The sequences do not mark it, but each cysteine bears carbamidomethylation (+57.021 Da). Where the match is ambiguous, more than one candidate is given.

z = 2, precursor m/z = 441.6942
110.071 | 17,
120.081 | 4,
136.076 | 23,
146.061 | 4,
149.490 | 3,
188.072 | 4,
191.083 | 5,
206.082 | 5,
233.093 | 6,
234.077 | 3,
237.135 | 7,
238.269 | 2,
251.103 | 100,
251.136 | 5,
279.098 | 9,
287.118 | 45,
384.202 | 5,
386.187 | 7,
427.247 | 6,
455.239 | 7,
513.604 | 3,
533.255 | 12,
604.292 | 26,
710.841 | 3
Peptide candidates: {"DYAFVHM": "highly likely"}
Mods: none; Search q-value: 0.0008
Labelled peaks:
ion	m/z
imm. H	110.071
imm. F	120.081
imm. Y	136.076
int VH	237.135
a2	251.103
b2	279.098
y2	287.118
int FVH	384.202
y3	386.187
int AFVH	455.239
y4	533.255
y5	604.292

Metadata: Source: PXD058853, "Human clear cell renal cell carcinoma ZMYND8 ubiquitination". The biological source of the sample is Homo sapiens. The study asks how the ubiquitin ligase adaptor SPOP modifies ZMYND8 in clear cell renal cell carcinoma and drives mTOR inhibitor resistance. For this dataset, tagged ZMYND8 was co-expressed with ubiquitin and SPOP in 293T cells and immunopurified (anti-HA or anti-Flag) to map ubiquitination sites. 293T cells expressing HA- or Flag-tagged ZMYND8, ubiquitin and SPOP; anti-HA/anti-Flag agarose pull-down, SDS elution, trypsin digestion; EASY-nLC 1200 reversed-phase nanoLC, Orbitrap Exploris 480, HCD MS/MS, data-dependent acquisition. Recorded for this sample: strain: HEK293T; material: cell lysate immunoprecipitate; genotype: overexpression of tagged ZMYND8, ubiquitin and SPOP. Digest: trypsin. Note that fragments of known charge are reported as if singly charged.